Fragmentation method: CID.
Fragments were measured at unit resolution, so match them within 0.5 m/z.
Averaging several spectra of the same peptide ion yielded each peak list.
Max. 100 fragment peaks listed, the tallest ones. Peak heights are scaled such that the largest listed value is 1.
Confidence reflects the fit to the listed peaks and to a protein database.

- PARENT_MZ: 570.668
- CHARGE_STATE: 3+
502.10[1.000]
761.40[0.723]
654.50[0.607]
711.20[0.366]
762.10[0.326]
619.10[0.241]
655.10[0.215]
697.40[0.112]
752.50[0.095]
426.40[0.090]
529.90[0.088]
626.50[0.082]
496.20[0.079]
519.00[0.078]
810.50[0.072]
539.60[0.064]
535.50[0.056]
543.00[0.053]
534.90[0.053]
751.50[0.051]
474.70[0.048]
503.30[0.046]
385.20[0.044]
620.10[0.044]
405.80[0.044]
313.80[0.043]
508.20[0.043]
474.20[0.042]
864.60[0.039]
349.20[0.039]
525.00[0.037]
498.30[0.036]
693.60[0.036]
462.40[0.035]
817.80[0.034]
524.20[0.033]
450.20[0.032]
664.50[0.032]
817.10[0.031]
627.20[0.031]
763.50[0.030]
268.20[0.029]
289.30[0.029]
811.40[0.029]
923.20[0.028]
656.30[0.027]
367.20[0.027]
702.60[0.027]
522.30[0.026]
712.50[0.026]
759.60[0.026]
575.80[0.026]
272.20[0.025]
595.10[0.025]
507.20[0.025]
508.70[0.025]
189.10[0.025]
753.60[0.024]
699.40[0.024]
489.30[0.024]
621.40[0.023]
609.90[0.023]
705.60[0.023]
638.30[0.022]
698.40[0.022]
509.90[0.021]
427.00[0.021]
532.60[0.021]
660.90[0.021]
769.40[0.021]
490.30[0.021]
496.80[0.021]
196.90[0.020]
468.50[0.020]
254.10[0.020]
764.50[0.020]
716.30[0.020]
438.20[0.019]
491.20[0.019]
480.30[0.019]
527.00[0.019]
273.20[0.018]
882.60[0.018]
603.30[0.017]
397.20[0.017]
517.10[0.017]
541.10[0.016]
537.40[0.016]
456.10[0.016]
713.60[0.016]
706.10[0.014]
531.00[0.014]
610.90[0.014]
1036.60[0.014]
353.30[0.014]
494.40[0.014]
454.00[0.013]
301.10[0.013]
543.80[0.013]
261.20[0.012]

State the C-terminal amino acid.
Arginine, written R.

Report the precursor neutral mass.
The calculation (m/z − 1.00728) × 3 returns 1708.982 Da.

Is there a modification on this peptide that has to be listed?
Nope.

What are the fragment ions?
b2+	189.10
y2+	289.30
y3+	426.40
y4+	539.60
y11++	619.10
y5+	626.50
y12++	654.50
y6+	697.40
y6+ M+1	698.40
y13++	711.20
y14-H2O++	752.50
y14++	761.40

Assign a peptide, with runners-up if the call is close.
STTLASLLLLASLHNR, 99%

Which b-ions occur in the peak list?
b2.